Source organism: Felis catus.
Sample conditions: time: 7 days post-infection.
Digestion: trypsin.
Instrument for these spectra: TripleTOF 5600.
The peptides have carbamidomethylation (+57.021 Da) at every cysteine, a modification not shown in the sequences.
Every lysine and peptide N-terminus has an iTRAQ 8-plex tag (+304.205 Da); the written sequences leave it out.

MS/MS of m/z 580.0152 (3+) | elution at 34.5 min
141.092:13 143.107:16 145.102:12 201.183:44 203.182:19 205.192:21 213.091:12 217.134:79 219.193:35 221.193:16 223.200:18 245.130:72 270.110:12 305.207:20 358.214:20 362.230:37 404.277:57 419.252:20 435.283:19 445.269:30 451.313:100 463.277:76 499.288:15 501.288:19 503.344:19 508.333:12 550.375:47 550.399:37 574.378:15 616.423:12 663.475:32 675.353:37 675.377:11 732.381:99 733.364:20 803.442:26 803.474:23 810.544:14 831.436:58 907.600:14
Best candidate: GTPDGVPFIVK 99%
Molecular formula: C67[13C]14H132N18[15N]2O21 | Precursor error: -2.8 ppm | Matched intensity: 45% | Cleavages seen: 9 of 10 | Organism: Felis catus | Order not shown by the fragments: P3-D4
Ion assignments: 362.230 b1, 435.283 a2, 445.269 b2-H2O, 451.313 y1, 463.277 b2, 550.375 y2, 663.475 y3, 675.353 b4, 732.381 b5, 810.544 y4, 831.436 b6, 907.600 y5